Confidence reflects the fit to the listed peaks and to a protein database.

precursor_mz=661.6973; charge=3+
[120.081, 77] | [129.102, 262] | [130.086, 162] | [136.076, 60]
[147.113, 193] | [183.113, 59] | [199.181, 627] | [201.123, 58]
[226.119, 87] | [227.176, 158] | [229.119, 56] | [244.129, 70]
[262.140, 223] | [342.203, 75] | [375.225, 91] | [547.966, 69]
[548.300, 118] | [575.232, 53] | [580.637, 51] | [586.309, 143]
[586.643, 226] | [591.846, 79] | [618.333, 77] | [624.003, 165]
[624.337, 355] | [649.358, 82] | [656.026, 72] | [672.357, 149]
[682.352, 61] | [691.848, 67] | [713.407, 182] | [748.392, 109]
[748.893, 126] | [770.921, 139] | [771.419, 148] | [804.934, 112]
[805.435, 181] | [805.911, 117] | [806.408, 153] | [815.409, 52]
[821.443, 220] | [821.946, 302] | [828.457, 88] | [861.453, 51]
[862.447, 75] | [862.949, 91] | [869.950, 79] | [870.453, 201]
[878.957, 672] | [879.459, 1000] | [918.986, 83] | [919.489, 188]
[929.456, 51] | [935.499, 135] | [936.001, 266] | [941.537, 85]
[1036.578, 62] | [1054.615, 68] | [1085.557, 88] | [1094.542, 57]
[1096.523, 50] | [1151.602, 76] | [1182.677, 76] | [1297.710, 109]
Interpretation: LLDTDKDQLLRPAEIDK
How sure: confident
Mods: none
Monoisotopic mass: 1982.0684 Da
Precursor error: +0.8 ppm
Backbone bonds with an ion: 14 of 16
Source protein: Mitochondrial Rho GTPase (KIW84_061693, A0A9D4W4X0)
Organism: Pisum sativum
Neutral mass: 1982.070 Da
Stretches of unproven order: P12-E14
Explained peaks:
| m/z | ion |
|---|---|
| 129.102 | y1-H2O |
| 130.086 | y1-NH3 |
| 147.113 | y1 |
| 199.181 | a2 |
| 201.123 | LD-CO internal |
| 227.176 | b2 |
| 229.119 | LD internal |
| 244.129 | y2-H2O |
| 262.140 | y2 |
| 342.203 | b3 |
| 375.225 | y3 |
| 547.966 | y14^3 |
| 548.300 | y14^3+i |
| 586.309 | y15^3 |
| 586.643 | y15^3+i |
| 591.846 | y10^2 |
| 624.003 | y16^3 |
| 624.337 | y16^3+i |
| 649.358 | y11^2 |
| 656.026 | prec-NH3^3 |
| 672.357 | y6 |
| 713.407 | y12^2 |
| 770.921 | y13^2 |
| 771.419 | y13^2+i |
| 804.934 | b14^2 |
| 805.435 | b14^2+i |
| 821.443 | y14^2 |
| 821.946 | y14^2+i |
| 828.457 | y7 |
| 869.950 | y15-H2O^2 |
| 878.957 | y15^2 |
| 879.459 | y15^2+i |
| 918.986 | b16^2 |
| 929.456 | b8 |
| 935.499 | y16^2 |
| 936.001 | y16^2+i |
| 941.537 | y8 |
| 1182.677 | y10 |
| 1297.710 | y11 |

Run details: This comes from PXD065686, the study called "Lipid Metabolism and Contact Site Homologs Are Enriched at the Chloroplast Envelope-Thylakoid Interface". Species: Lathyrus oleraceus. Sample conditions: material: chloroplast membrane fraction; extract: sucrose gradient membrane fraction, in-gel tryptic digest. Cleaved with trypsin. Analysis was carried out on Orbitrap Eclipse.